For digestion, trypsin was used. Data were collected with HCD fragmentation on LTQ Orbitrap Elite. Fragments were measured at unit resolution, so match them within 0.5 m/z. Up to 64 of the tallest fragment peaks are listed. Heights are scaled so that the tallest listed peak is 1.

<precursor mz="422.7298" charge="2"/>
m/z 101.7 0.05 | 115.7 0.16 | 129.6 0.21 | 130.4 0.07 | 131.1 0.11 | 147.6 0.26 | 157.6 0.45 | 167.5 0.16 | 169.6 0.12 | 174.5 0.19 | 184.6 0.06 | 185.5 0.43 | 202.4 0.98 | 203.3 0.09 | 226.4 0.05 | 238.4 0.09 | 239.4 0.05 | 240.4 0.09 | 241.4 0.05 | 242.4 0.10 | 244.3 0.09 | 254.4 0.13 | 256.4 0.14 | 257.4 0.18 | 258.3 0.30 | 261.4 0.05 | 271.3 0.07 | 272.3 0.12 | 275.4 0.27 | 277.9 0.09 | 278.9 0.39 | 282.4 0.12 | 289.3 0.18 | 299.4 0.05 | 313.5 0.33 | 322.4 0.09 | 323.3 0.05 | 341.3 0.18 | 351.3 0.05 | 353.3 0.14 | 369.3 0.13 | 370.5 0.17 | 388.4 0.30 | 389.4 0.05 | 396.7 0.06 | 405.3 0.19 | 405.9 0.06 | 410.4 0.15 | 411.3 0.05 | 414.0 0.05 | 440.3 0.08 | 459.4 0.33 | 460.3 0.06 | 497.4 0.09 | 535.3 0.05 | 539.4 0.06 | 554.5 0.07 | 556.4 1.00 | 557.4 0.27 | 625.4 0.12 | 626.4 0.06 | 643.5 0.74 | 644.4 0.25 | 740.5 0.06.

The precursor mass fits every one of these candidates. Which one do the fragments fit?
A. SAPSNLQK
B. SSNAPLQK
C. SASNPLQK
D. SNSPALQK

SNSPALQK (D). Compare the matched b and y ions: 3 for A, 5 for B, 2 for C and 9 for D.

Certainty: 0.99
Assignments: 202.4 [b(2)], 257.4 [y(2)-H2O], 271.3 [b(3)-H2O], 272.3 [b(3)-NH3], 275.4 [y(2)], 278.9 [y(5) 2+], 289.3 [b(3)], 322.4 [y(6) 2+], 369.3 [b(4)-NH3], 388.4 [y(3)], 389.4 [y(3) iso1], 414.0 [prec-H2O 2+], 440.3 [b(5)-NH3], 459.4 [y(4)], 460.3 [y(4) iso1], 539.4 [y(5)-NH3], 556.4 [y(5)], 557.4 [y(5) iso1], 625.4 [y(6)-H2O], 643.5 [y(6)], 644.4 [y(6) iso1], 740.5 [y(7)-NH3]